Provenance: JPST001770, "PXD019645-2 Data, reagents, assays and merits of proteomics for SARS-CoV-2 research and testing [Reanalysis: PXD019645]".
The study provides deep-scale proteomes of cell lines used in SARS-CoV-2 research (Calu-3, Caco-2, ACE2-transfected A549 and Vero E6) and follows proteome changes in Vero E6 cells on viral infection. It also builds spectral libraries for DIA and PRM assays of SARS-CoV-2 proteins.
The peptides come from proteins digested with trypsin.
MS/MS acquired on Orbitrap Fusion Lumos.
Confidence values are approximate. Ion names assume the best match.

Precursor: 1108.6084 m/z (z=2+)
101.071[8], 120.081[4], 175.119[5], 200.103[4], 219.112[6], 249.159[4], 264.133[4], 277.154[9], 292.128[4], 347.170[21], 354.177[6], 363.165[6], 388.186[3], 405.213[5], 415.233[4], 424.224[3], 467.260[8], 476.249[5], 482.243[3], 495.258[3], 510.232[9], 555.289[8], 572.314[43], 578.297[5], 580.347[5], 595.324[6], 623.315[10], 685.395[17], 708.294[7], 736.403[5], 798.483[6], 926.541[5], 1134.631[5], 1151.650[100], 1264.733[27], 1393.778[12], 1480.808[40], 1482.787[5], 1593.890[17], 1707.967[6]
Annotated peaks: y1 175.119, y5 572.314, y6 685.395, y7 798.483, y8 926.541, y10 1151.650, y11 1264.733, y12 1393.778, y13 1480.808, y14 1593.890, b2 219.112, b3 347.170, b4 510.232, b5 623.315, b6 736.403, y5-17 555.289, y10-17 1134.631, a5 595.324, int(AQ) 200.103, int(YL-28) 249.159, int(QY-28) 264.133, int(YL) 277.154, int(QY) 292.128, int(PQQ) 354.177, int(AQY) 363.165, int(QYL) 405.213, int(LPQQ) 467.260, int(AQYL) 476.249, int(PQQIL) 580.347, immonium Q 101.071, immonium F 120.081
Possible peptides: {"FAQYLISELPQQILPTAQR": "confident, 99%"}
Formula: C102H162N26O29 | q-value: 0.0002 | Measured neutral mass: 2215.202 Da | Residues the ladder does not order: F1-A2, P10-Q11, P15-Q18